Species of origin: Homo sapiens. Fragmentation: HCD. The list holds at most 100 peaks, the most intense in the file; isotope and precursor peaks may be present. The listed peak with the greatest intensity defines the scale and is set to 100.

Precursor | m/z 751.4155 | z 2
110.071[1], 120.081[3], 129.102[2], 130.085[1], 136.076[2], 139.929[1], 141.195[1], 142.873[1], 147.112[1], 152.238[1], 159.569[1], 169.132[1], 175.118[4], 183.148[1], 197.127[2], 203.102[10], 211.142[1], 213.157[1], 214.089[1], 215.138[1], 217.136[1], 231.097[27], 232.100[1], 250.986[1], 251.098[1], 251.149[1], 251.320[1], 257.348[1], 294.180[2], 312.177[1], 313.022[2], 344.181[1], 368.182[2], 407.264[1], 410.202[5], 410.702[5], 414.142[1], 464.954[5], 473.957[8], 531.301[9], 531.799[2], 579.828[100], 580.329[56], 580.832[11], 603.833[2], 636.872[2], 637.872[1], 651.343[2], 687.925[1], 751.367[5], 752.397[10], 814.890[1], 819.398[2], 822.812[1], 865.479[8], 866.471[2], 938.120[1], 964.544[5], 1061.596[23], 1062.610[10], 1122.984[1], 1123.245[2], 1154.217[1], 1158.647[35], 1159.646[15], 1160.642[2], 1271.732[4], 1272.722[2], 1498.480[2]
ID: TELPPVLTFELSR
Estimated probability: 0.99
PTMs: none | Formula: C69H112N16O21 | Mass error: -1.6 ppm | Share of listed intensity explained: 78% | Protein match: Ubiquitin carboxyl-terminal hydrolase 25 (USP25, Q9UHP3) | Protein positions: 364-376 | Neutral mass: 1500.816 Da | Stretches of unproven order: T1-E2, L7-T8, F9-S12
Annotated peaks:
120.081: immonium F
169.132: internal PV-28
175.118: y1
183.148: internal LP-28
197.127: internal PV
203.102: a2
211.142: internal LP
215.138: internal LT
231.097: b2
232.100: b2 13C
294.180: internal PPV
344.181: b3
368.182: y6-17^2+
407.264: internal LPPV
531.301: y9^2+
531.799: y9^2+ 13C
579.828: y10^2+
580.329: y10^2+ 13C
580.832: y10^2+ 13C2
651.343: y5
865.479: y7
964.544: y8
1061.596: y9
1158.647: y10
1159.646: y10 13C
1160.642: y10 13C2
1271.732: y11